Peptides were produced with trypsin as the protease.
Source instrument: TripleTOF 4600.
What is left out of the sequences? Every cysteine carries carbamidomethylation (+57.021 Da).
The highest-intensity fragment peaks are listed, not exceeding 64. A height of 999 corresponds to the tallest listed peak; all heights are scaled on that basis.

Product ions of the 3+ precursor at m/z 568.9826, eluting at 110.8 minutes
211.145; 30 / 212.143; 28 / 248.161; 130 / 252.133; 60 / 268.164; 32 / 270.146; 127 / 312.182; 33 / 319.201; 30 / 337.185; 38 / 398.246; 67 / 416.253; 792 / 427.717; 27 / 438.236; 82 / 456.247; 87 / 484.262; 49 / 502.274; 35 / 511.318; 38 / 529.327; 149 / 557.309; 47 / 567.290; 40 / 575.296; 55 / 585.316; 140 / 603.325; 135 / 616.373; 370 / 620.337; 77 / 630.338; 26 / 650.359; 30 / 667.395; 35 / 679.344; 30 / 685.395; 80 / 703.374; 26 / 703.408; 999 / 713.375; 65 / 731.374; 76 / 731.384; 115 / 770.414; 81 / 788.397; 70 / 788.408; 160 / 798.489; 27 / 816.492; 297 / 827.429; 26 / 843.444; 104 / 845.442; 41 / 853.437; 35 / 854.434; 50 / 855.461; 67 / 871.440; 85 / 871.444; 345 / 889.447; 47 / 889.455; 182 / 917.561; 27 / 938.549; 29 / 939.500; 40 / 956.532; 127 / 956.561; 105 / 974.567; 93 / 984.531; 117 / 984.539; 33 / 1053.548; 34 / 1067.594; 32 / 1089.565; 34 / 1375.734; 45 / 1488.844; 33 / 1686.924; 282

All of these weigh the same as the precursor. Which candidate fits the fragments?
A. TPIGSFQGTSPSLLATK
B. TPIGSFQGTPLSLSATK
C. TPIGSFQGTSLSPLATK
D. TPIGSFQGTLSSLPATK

The peptide is TPIGSFQGTLSSLPATK (D). Series b and y, matched ions: 9 for A, 9 for B, 12 for C and 14 for D.

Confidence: 99%
Ions assigned: 703.408 y7+, 416.253 y4+, 616.373 y6+, 816.492 y8+, 529.327 y5+, 585.316 b6-H2O+, 603.325 b6+, 248.161 y2+, 270.146 PAT internal, 956.532 y10-H2O+, 984.531 b10-H2O+, 974.567 y10+, 456.247 b5+, 871.440 b9-H2O+, 438.236 b5-H2O+, 685.395 y7-H2O+, 731.374 b7+, 788.397 b8+, 398.246 y4-H2O+, 713.375 b7-H2O+, 889.447 b9+, 1375.734 y14-H2O+, 511.318 y5-H2O+, 1089.565 b11+, 1488.844 y15-H2O+, 211.145 PI internal, 319.201 y3+, 798.489 y8-H2O+